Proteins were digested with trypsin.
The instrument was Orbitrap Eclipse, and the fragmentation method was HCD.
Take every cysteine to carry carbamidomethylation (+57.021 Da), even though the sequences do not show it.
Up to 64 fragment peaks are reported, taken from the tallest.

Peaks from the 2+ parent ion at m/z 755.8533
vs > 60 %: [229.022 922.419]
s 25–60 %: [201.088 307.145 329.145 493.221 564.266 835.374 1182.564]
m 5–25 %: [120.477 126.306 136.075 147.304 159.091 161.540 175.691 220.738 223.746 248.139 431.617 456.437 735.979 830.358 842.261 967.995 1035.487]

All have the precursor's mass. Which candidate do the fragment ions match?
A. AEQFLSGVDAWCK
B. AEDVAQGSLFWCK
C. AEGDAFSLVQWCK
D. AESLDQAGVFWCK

Candidate A.

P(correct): 99%
Annotated peaks: 159.091 [imm W], 201.088 [b2], 307.145 [y2], 329.145 [b3], 493.221 [y3], 564.266 [y4], 835.374 [y7], 922.419 [y8], 1035.487 [y9], 1182.564 [y10]